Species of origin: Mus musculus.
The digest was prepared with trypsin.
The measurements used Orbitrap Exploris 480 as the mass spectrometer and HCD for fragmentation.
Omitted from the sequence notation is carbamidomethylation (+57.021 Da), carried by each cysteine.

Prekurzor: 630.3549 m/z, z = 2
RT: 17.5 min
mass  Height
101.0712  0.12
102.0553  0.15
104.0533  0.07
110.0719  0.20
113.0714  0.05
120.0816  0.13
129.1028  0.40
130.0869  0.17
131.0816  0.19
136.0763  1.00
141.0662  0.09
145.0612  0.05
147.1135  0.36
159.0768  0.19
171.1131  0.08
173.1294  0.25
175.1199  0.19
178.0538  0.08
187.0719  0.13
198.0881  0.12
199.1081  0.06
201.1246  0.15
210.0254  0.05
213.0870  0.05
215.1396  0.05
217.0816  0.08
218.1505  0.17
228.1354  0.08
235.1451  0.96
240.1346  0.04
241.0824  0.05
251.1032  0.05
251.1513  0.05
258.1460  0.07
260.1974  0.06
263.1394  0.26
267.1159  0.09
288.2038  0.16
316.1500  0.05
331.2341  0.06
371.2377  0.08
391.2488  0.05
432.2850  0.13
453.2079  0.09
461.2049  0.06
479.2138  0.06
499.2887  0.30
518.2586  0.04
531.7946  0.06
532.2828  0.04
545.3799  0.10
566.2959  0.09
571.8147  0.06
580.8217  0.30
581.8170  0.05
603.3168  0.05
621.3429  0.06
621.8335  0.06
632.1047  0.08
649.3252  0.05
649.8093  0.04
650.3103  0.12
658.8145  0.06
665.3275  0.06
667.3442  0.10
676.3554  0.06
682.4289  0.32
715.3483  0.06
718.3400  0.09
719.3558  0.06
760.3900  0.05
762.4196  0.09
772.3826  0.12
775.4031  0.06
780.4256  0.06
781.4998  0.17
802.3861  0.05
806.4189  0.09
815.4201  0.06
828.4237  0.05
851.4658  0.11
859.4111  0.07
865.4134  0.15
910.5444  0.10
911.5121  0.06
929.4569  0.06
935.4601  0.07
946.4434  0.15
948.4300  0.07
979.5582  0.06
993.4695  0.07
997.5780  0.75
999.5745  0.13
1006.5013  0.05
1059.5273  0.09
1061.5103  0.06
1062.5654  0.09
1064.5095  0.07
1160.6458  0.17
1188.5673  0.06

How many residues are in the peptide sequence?
11 residues.

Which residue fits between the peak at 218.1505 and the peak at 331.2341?
The distance between the peaks is 113.0836, which fits the residue mass of leucine or isoleucine (L/I), 113.0841.

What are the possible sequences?
VYSEVHLTLAK
Confidence: firm
Alternative assignments: nothing close

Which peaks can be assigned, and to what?
immonium E 102.0553, immonium H 110.0719, y1-H2O 129.1028, y1-NH3 130.0869, immonium Y 136.0763, y1 147.1135, y2-NH3 201.1246, internal LT 215.1396, internal SE 217.0816, y2 218.1505, a2 235.1451, internal YS 251.1032, internal HL 251.1513, b2 263.1394, internal SEV 316.1500, y3 331.2341, y7 2+ 391.2488, y4 432.2850, internal SEVH 453.2079, b4-H2O 461.2049, b4 479.2138, y9 2+ 499.2887, y10-H2O 2+ 571.8147, y10 2+ 580.8217, parent-H2O 2+ 621.3429, parent-NH3 2+ 621.8335, y6 682.4289, b6 715.3483, y7 781.4998, b7 828.4237, y8 910.5444, b8 929.4569, y9-H2O 979.5582, y9 997.5780, y10 1160.6458

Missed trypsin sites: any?
It has none.

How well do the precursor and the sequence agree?
Error +2.5 ppm vs. calculated m/z 630.3533.

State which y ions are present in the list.
y1, y2, y3, y4, y6, y7, y8, y9 and y10.

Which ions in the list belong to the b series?
b2, b4, b6, b7 and b8.